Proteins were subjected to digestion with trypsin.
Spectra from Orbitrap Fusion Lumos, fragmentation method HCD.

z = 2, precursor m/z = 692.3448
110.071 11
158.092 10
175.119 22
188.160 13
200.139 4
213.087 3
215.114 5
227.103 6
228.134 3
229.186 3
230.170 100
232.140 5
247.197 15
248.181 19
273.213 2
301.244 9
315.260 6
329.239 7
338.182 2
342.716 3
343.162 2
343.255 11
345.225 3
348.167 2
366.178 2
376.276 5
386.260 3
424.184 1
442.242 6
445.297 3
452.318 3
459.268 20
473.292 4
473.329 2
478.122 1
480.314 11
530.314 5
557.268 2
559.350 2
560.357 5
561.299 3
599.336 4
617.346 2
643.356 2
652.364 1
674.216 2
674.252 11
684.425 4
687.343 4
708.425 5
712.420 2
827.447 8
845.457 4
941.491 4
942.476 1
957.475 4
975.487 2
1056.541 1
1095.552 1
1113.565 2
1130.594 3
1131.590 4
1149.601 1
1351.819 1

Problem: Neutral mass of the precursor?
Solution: Neutral mass: 1382.675 Da; formula: (m/z − 1.00728) × 2.

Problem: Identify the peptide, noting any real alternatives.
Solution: [TMT6plex]-VGSGS[Phospho]LDNLGR (confidence 99%)

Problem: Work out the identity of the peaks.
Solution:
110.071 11 unknown
158.092 10 y1-NH3
175.119 22 y1
188.160 13 unknown
200.139 4 unknown
213.087 3 unknown
215.114 5 y2-NH3
227.103 6 unknown
228.134 3 unknown
229.186 3 unknown
230.170 100 cleaved tag
232.140 5 y2
247.197 15 unknown
248.181 19 unknown
273.213 2 unknown
301.244 9 a1
315.260 6 unknown
329.239 7 b1
338.182 2 unknown
342.716 3 unknown
343.162 2 LDN internal
343.255 11 unknown
345.225 3 y3
348.167 2 unknown
366.178 2 unknown
376.276 5 unknown
386.260 3 b2
424.184 1 unknown
442.242 6 y4-NH3
445.297 3 a3
452.318 3 unknown
459.268 20 y4
473.292 4 b3
473.329 2 unknown
478.122 1 unknown
480.314 11 unknown
530.314 5 b4
557.268 2 y5-NH3
559.350 2 unknown
560.357 5 unknown
561.299 3 unknown
599.336 4 b5-H3PO4
617.346 2 unknown
643.356 2 precursor-H3PO4++
652.364 1 unknown
674.216 2 unknown
674.252 11 unknown
684.425 4 unknown
687.343 4 unknown
708.425 5 unknown
712.420 2 b6-H3PO4
827.447 8 b7-H3PO4
845.457 4 unknown
941.491 4 b8-H3PO4
942.476 1 unknown
957.475 4 y10-H3PO4
975.487 2 unknown
1056.541 1 unknown
1095.552 1 unknown
1113.565 2 unknown
1130.594 3 unknown
1131.590 4 unknown
1149.601 1 unknown
1351.819 1 unknown

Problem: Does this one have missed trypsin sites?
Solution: Missed cleavages: none.

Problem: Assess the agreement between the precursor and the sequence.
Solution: Using the theoretical m/z of 692.3452, one obtains an error of -0.5 ppm.

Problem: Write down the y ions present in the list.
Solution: y1, y2, y3 and y4.